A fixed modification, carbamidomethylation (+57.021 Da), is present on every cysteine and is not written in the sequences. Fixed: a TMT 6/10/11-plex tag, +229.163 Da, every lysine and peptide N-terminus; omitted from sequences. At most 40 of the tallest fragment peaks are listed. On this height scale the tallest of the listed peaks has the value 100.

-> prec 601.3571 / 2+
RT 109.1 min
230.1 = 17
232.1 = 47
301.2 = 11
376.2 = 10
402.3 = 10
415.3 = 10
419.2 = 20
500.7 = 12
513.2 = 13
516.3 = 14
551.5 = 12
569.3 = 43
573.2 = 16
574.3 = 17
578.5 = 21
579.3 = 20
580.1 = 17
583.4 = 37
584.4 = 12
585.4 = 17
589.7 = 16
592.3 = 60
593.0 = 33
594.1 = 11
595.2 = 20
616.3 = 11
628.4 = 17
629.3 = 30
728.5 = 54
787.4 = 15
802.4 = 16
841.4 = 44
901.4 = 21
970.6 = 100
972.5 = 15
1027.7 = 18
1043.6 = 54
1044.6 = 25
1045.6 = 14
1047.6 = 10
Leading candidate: ANTLVIEGR
ID confidence: 0.99
Runners-up: none close
Modified residues: only the fixed ones
Chemical formula: C49[13C]4H93N14[15N]O16
Monoisotopic mass: 1200.7029 Da
Explained intensity: 46%
Bonds covered: 8 of 8
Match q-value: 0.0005
Protein match: Peroxisomal multifunctional enzyme type 2 (Hsd17b4, P97852)
Residues: 175-183
Neutral mass: 1200.700 Da
Residues the ladder does not order: none
Peak assignments: 232.1 = y2, 573.2 = y5, 787.4 = y7, 901.4 = y8, 301.2 = b1, 415.3 = b2, 516.3 = b3, 629.3 = b4, 728.5 = b5, 841.4 = b6, 970.6 = b7, 1027.7 = b8, 592.3 = precursor-H2O++

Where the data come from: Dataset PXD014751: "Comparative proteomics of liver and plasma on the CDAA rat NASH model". The sample under study is from Rattus norvegicus. The sample: strain: Han Wistar (RjHan:WI); time: 12 weeks on diet; diet: CDAA and CSAA animals mixed in one TMT plex. Proteolysis was carried out with trypsin. Acquisition: CID on Orbitrap Fusion Lumos. MS2 resolution: low (0.5 m/z tolerance).